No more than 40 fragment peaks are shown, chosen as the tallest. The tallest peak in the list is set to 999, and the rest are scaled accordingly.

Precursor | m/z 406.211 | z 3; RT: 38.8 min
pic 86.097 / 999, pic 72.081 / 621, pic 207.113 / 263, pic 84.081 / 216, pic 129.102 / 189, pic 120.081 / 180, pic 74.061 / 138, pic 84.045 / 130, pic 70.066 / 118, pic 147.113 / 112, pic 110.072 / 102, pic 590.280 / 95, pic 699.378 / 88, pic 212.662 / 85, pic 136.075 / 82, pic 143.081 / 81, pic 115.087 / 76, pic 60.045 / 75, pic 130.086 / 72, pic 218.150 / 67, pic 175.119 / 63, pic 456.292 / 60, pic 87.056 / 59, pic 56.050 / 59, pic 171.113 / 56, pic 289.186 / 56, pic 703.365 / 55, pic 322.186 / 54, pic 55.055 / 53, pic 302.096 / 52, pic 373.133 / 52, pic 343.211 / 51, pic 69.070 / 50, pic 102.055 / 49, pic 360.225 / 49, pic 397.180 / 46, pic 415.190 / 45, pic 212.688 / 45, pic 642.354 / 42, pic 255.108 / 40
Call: AAANSVIDDAAAK
Match confidence: firm
Alternative assignments: none found
Mods: none
Chemical formula: C50H85N15O20
Calculated monoisotopic mass: 1215.6095 Da
Measured neutral mass: 1215.611 Da
Residues the ladder does not order: A3-S5
Identified fragments:
pic 86.097 / 999 = imm. L/I, pic 72.081 / 621 = imm. V, pic 207.113 / 263 = n/a, pic 84.081 / 216 = imm. K-NH3, pic 129.102 / 189 = y1-H2O, pic 120.081 / 180 = n/a, pic 74.061 / 138 = y1(2+), pic 84.045 / 130 = n/a, pic 70.066 / 118 = n/a, pic 147.113 / 112 = y1, pic 110.072 / 102 = n/a, pic 590.280 / 95 = y6, pic 699.378 / 88 = n/a, pic 212.662 / 85 = n/a, pic 136.075 / 82 = n/a, pic 143.081 / 81 = b2, pic 115.087 / 76 = a2, pic 60.045 / 75 = imm. S, pic 130.086 / 72 = y1-NH3, pic 218.150 / 67 = y2, pic 175.119 / 63 = n/a, pic 456.292 / 60 = n/a, pic 87.056 / 59 = imm. N, pic 56.050 / 59 = n/a, pic 171.113 / 56 = n/a, pic 289.186 / 56 = y3, pic 703.365 / 55 = y7, pic 322.186 / 54 = n/a, pic 55.055 / 53 = n/a, pic 302.096 / 52 = int DDA, pic 373.133 / 52 = int DDAA, pic 343.211 / 51 = n/a, pic 69.070 / 50 = n/a, pic 102.055 / 49 = n/a, pic 360.225 / 49 = y4, pic 397.180 / 46 = b5-H2O, pic 415.190 / 45 = b5, pic 212.688 / 45 = n/a, pic 642.354 / 42 = n/a, pic 255.108 / 40 = n/a

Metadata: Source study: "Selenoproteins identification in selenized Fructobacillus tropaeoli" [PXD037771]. The sample was sourced from Fructobacillus tropaeoli. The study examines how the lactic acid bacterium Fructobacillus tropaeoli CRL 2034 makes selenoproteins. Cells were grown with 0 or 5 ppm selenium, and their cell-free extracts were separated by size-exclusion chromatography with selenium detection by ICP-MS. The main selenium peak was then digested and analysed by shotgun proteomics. Sample details: strain: CRL 2034; material: cell-free extract; medium: MRSf; time: 24 h growth; extract: size-exclusion chromatography selenium peak fraction, trypsin digest. Enzyme used for proteolysis: trypsin. Instrument: Q Exactive HF (fragmentation by HCD).